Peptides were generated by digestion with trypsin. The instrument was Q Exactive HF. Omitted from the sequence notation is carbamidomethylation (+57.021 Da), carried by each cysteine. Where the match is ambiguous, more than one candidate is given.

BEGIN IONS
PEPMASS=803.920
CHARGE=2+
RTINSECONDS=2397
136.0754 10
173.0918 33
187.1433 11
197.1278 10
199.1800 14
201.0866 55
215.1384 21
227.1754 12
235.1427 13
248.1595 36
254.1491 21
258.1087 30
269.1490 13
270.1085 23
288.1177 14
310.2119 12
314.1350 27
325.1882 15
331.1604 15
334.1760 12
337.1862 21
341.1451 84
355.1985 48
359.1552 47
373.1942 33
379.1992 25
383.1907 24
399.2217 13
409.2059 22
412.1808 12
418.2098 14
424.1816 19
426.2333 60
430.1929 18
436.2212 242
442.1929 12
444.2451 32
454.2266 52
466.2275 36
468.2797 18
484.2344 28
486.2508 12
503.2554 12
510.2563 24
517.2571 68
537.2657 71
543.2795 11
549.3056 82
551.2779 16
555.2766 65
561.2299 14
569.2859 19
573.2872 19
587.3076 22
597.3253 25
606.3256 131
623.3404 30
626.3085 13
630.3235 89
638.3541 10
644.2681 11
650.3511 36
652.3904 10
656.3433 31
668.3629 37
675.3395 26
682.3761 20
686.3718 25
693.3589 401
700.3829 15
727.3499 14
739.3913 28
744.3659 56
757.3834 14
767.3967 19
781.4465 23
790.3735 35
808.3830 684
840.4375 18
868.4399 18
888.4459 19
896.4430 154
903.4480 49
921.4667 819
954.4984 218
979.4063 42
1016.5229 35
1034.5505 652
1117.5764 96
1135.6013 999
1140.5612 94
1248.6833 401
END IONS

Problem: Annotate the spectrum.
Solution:
173.0918: a2
187.1433: int. TL-CO
197.1278: int. TL-H2O
199.1800: int. LI-CO
201.0866: b2
215.1384: int. TL
227.1754: int. LI
248.1595: y2
258.1087: b3
270.1085: int. EGT-H2O
288.1177: int. EGT
331.1604: a4
341.1451: b4-H2O
359.1552: b4
379.1992: y3
418.2098: y4-H2O
436.2212: y4
454.2266: b5-H2O
549.3056: y5
555.2766: b6-H2O
573.2872: b6
606.3256: y6
668.3629: b7-H2O
686.3718: b7
693.3589: y7
781.4465: b8-H2O
790.3735: y8-H2O
808.3830: y8
921.4667: y9
1034.5505: y10
1135.6013: y11
1248.6833: y12

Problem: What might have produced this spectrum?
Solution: AEGTLTLIDSGIGMTK
P(correct): 0.99